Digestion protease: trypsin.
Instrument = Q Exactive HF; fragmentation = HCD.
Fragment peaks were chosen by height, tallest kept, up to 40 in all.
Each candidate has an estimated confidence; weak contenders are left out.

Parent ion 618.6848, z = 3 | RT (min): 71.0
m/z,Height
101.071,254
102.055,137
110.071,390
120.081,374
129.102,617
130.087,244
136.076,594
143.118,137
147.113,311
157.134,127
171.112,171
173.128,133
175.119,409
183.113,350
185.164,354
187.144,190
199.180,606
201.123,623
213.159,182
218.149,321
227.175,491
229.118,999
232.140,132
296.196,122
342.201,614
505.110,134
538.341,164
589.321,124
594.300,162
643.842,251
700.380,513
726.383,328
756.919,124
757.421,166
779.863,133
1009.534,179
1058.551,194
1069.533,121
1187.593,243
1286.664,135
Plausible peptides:
1) LDLILVEGFKHEEIAK	0.99
Modified residues: none; Cleavages seen: 10 of 15; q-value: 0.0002
Peaks accounted for:
Imm-E 102.055
Imm-H 110.071
Imm-F 120.081
y1-18 129.102
y1-17 130.087
y1 147.113
int(LV-28) 185.164
int(LI-28) 199.180
a2 201.123
int(LV) 213.159
y2 218.149
int(LI) 227.175
b2 229.118
b3 342.201
y5 589.321
y10^2 594.300
y11^2 643.842
y12^2 700.380
y6 726.383
y13^2 756.919
y13^2 iso1 757.421
y9 1058.551
y10 1187.593
y11 1286.664